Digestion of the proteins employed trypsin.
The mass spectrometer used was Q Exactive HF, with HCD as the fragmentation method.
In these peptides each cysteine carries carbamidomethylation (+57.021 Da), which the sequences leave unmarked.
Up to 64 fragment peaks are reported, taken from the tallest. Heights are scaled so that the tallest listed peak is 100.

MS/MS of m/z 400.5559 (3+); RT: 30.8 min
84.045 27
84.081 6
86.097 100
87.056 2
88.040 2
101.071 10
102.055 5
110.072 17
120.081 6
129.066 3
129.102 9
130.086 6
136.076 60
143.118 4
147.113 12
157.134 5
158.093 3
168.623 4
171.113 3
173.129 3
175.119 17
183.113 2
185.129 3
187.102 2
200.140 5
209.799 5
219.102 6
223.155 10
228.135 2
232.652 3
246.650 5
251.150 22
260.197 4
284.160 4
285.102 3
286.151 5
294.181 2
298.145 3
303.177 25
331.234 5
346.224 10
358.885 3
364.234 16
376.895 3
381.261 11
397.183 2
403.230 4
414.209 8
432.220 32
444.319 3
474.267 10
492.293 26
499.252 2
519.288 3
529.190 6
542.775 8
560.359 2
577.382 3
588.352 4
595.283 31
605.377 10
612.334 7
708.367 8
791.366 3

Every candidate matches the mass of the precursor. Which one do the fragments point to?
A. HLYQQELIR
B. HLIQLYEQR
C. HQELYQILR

B fits best. Looking at matched b and y ions, we get 3 for A, 11 for B and 1 for C.

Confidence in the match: confident, 99%
Fragment annotation: 84.045 [immonium E-H2O], 86.097 [immonium L/I], 101.071 [immonium Q], 102.055 [immonium E], 110.072 [immonium H], 136.076 [immonium Y], 158.093 [y1-NH3], 175.119 [y1], 223.155 [a2], 246.650 [b4^2], 251.150 [b2], 286.151 [y2-NH3], 298.145 [y4^2], 303.177 [y2], 346.224 [b3-H2O], 364.234 [b3], 414.209 [y3-H2O], 432.220 [y3], 492.293 [b4], 577.382 [a5], 588.352 [b5-NH3], 595.283 [y4], 605.377 [b5], 708.367 [y5]
Probably co-isolated: KPTGDILAIDR, 3+, precursor 400.23. Ions: 403.230 [y3], 474.267 [y4], 499.252 [b5], 612.334 [b6]